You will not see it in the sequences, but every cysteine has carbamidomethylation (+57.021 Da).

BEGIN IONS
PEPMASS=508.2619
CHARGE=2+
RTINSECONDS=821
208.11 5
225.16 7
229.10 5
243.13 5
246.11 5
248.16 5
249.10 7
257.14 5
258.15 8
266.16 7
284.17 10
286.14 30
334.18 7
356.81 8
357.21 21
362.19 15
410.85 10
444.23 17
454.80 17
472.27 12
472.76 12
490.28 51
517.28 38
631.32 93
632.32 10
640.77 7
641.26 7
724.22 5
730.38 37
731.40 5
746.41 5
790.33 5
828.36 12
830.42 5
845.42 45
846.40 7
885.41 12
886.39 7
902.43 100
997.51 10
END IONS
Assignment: IGDVNGGQQK
How sure: 99%
Chemical formula: C41H70N14O16
Intensity explained: 53%
Backbone bonds with an ion: 5 of 9
Species: Oncorhynchus mykiss
Order not fixed by the main ion series: G6-K10
Matched peaks:
ion	m/z
y5	517.28
y6	631.32
y7	730.38
y8	845.42
y9	902.43
b3	286.14
y9-NH3	885.41
a3	258.15

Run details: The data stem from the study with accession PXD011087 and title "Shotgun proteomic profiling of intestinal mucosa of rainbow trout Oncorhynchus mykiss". Derived from Oncorhynchus mykiss. Conditions of this sample: material: posterior intestinal mucosa; treatment: mock exposure (sterile tryptic soya broth); time: 3 days post exposure; extract: FASP tryptic digest. Digestion enzyme: trypsin. MS/MS acquired on TripleTOF 5600.